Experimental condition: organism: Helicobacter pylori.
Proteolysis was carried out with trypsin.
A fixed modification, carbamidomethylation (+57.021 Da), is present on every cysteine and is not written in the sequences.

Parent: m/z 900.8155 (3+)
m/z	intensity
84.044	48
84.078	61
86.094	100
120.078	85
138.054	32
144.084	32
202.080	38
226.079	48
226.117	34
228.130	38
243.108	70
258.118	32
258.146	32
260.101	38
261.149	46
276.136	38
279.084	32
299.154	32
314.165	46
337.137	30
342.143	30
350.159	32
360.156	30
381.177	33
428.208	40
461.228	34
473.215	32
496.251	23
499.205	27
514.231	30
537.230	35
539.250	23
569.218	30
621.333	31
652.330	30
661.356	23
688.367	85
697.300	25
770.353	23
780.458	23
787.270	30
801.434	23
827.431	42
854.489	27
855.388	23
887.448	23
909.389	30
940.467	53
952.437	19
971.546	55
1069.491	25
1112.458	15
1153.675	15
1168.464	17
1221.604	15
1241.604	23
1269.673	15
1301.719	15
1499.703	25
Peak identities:
mz,ion
461.23,y4
688.37,y7
801.43,y8
971.55,y10
1301.72,y13
827.43,b8
940.47,b9
258.15,y2-H2O
1241.60,y24-H2O++
496.25,b5-H2O
228.13,int LGG
428.21,int LANE
84.04,imm E-H2O
84.08,imm K-NH3
86.09,imm L/I
120.08,imm F
Shortlist: {"SIAQNAQNIFQALMQAGILGGLANEK": "very likely, 85%", "none of these": "long shot, 15%"}
Modified residues: none
Precursor mass error: +6.7 ppm
Matched intensity: 37%
Bond coverage: 7 of 25
Observed mass: 2699.425 Da
Order not fixed by the main ion series: S1-N8, F10-L13, M14-A16, G17-I18, G20-L22, A23-K26